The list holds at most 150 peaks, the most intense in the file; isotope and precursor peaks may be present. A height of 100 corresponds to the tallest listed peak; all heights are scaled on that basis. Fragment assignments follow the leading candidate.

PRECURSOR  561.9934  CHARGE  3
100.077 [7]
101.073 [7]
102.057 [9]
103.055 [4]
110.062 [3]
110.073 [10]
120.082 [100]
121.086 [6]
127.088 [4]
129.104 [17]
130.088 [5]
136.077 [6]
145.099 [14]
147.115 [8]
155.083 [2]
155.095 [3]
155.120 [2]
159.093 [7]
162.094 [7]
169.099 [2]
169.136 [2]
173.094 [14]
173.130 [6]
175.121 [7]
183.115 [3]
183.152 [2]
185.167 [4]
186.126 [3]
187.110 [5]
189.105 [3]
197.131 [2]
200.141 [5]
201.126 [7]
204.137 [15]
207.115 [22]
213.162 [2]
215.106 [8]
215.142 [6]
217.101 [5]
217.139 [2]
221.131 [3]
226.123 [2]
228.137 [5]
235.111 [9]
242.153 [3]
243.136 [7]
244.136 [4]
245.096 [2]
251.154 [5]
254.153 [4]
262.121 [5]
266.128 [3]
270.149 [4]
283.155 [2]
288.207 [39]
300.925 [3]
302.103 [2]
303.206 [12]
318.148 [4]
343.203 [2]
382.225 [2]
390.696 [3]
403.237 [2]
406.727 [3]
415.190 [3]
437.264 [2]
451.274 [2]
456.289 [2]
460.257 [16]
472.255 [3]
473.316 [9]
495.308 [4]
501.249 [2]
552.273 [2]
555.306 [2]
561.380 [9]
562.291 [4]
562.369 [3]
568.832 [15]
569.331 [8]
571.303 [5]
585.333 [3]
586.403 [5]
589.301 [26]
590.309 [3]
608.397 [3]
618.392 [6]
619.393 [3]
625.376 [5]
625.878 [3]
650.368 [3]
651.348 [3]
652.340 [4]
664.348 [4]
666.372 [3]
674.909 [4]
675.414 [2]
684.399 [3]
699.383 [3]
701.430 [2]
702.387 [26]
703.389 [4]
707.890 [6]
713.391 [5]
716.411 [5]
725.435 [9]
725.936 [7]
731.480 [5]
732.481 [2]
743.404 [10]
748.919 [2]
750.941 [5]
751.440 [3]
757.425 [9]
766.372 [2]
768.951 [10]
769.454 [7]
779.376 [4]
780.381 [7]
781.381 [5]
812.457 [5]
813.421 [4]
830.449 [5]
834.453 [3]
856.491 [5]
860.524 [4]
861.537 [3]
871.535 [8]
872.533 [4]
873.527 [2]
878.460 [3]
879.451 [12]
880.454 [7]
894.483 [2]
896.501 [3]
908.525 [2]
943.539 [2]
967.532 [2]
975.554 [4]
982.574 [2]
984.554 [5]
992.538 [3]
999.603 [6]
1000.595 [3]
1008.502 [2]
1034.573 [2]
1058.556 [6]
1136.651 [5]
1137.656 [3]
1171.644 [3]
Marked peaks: 147.115 = y1 +K | 204.137 = y2 +G | 303.206 = y3 +V | 473.316 = y5 +GI | 586.403 = y6 +L | 871.535 = y9 +GEV | 999.603 = y10 +Q | 1136.651 = y11 +H | 568.832 = y11(2+) | 625.376 = y12(2+) +I | 674.909 = y13(2+) +V | 725.435 = y14(2+) +T | 768.951 = y15(2+) +S | 235.111 = b2 +FS | 129.104 = y1-H2O | 130.088 = y1-NH3 | 186.126 = y2-H2O | 187.110 = y2-NH3 | 456.289 = y5-NH3 | 982.574 = y10-NH3 | 217.101 = b2-H2O | 318.148 = b3-H2O | 207.115 = a2 | 451.274 = internal TVIH | 101.073 = immonium Q | 102.057 = immonium E | 110.073 = immonium H | 120.082 = immonium F | 121.086 = immonium F isotope | 569.331 = y11(2+) isotope | 625.878 = y12(2+) isotope | 675.414 = y13(2+) isotope | 725.936 = y14(2+) isotope | 769.454 = y15(2+) isotope | 872.533 = y9 isotope | 1137.656 = y11 isotope
Candidates:
1. FSTVIHQGEVLGIVGK (prob. 99%)
Molecular formula: C77H126N20O22
Calculated mass: 1682.9356 Da
Precursor mass error: +13.5 ppm
Explained intensity: 39%
Source protein: ABC transporter ATP-binding protein (KII88_08365, A0AB35G127)
Species: Leuconostoc gelidum
Apparently also in the isolation window: ATVDKLDLQLEGDLR, 3+, precursor 562.65. Ions: 173.094 = b2 | 175.121 = y1 | 288.207 = y2 | 403.237 = y3 | 460.257 = y4 | 589.301 = y5 | 702.387 = y6 | 743.404 = b7 | 830.449 = y7 | 856.491 = b8 | 943.539 = y8 | 984.554 = b9 | 1058.556 = y9 | 1171.644 = y10

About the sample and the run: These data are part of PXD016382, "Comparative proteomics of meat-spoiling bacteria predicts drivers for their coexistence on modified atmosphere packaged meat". Conditions of this sample: material: bacterial cells; medium: meat simulation medium; time: exponential growth phase. Enzymatic digestion was performed using trypsin. Peptides were fragmented with HCD and the spectra were recorded on Q Exactive HF-X.